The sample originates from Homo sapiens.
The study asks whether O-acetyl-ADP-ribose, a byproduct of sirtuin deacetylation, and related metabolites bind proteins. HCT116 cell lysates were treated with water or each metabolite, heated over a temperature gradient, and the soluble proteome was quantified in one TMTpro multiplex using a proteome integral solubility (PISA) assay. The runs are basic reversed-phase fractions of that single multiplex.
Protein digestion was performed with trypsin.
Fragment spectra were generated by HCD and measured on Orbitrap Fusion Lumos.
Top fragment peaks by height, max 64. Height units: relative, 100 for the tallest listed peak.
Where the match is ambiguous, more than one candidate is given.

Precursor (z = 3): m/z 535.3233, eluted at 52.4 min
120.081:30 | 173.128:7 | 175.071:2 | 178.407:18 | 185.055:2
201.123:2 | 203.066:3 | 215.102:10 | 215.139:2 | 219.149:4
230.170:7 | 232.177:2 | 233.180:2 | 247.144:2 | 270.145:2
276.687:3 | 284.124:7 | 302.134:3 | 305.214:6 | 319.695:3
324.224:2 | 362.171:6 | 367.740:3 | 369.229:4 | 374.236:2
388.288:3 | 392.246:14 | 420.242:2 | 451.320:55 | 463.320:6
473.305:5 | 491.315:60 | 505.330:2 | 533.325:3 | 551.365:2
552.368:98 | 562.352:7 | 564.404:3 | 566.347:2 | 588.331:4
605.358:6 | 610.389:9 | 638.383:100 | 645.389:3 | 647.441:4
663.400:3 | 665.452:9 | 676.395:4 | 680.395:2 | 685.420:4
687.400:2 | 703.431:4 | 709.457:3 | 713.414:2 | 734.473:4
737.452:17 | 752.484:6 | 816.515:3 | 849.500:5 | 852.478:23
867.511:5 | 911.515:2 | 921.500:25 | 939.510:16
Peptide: [TMTpro]-SVFVDSLTK[TMTpro] (confidence 99%)
Modified residues: a TMTpro tag on the N-terminus and a TMTpro tag on K9
Calculated monoisotopic mass: 1602.9478 Da
Precursor error: +0.2 ppm
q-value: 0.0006
Observed mass: 1602.948 Da
Cleavage: one end was not made by the enzyme
Residues whose order the peaks leave open: none
Annotated peaks:
120.081:30 = Imm-F | 173.128:7 = internal SL-CO | 175.071:2 = internal DS-CO | 178.407:18 = ? | 185.055:2 = internal DS-H2O
201.123:2 = internal SL | 203.066:3 = internal DS | 215.102:10 = internal VD | 215.139:2 = internal LT | 219.149:4 = internal VF-CO
230.170:7 = ? | 232.177:2 = ? | 233.180:2 = ? | 247.144:2 = internal VF | 270.145:2 = ?
276.687:3 = y(2)²⁺ | 284.124:7 = internal VDS-H2O | 302.134:3 = internal VDS | 305.214:6 = whole tag | 319.695:3 = ?
324.224:2 = y(3)-H2O²⁺ | 362.171:6 = internal FVD | 367.740:3 = y(4)-H2O²⁺ | 369.229:4 = ? | 374.236:2 = ?
388.288:3 = ? | 392.246:14 = b(1) | 420.242:2 = ? | 451.320:55 = y(1) | 463.320:6 = a(2)
473.305:5 = b(2)-H2O | 491.315:60 = b(2) | 505.330:2 = ? | 533.325:3 = ? | 551.365:2 = ?
552.368:98 = y(2) | 562.352:7 = ? | 564.404:3 = ? | 566.347:2 = ? | 588.331:4 = ?
605.358:6 = ? | 610.389:9 = a(3) | 638.383:100 = b(3) | 645.389:3 = ? | 647.441:4 = y(3)-H2O
663.400:3 = ? | 665.452:9 = y(3) | 676.395:4 = ? | 680.395:2 = ? | 685.420:4 = ?
687.400:2 = ? | 703.431:4 = ? | 709.457:3 = a(4) | 713.414:2 = ? | 734.473:4 = y(4)-H2O
737.452:17 = b(4) | 752.484:6 = y(4) | 816.515:3 = ? | 849.500:5 = y(5)-H2O | 852.478:23 = b(5)
867.511:5 = y(5) | 911.515:2 = a(6) | 921.500:25 = b(6)-H2O | 939.510:16 = b(6)